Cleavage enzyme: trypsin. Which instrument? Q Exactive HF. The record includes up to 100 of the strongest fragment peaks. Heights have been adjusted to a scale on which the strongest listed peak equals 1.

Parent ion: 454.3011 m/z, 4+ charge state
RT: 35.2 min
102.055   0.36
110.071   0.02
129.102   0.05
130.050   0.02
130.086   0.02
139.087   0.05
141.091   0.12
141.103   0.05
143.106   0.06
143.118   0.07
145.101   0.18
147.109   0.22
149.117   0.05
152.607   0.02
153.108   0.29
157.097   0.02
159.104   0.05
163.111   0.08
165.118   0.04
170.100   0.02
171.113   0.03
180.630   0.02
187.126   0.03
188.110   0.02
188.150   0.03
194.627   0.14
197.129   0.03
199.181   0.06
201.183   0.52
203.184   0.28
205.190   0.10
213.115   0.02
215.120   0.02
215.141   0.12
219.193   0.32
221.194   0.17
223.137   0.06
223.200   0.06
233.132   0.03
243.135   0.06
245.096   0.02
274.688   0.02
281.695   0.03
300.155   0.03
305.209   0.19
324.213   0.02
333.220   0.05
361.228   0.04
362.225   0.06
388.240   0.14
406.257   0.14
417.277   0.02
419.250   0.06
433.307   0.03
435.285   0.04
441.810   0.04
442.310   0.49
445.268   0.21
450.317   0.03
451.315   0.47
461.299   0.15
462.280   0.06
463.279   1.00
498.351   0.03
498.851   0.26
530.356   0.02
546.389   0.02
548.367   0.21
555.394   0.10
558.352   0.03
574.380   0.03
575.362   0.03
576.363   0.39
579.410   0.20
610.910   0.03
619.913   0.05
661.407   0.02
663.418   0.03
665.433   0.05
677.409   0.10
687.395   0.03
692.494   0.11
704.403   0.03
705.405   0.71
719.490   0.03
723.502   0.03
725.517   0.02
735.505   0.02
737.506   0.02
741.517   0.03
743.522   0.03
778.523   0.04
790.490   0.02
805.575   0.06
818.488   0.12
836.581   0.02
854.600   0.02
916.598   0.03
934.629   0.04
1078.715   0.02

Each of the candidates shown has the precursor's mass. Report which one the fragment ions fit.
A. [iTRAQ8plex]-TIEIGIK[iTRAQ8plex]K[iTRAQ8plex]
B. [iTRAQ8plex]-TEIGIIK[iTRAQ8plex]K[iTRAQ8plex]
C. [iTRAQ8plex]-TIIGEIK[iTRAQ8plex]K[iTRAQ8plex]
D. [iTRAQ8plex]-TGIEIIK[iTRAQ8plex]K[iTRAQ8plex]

D

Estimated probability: 99%
Annotated peaks: 102.06: imm(E), 143.12: int(GI-CO), 171.11: int(GI), 243.14: int(IE), 300.16: int(GIE), 305.21: intact tag, 406.26: b1, 433.31: y1-H2O, 435.29: a2, 442.31: y2²⁺, 445.27: b2-H2O, 451.32: y1, 463.28: b2, 498.85: y3²⁺, 546.39: int(IK[iTRAQ8plex]), 548.37: a3, 555.39: y4²⁺, 558.35: b3-H2O, 576.36: b3, 610.91: y5-H2O²⁺, 619.91: y5²⁺, 677.41: a4, 687.40: b4-H2O, 705.41: b4, 790.49: a5, 818.49: b5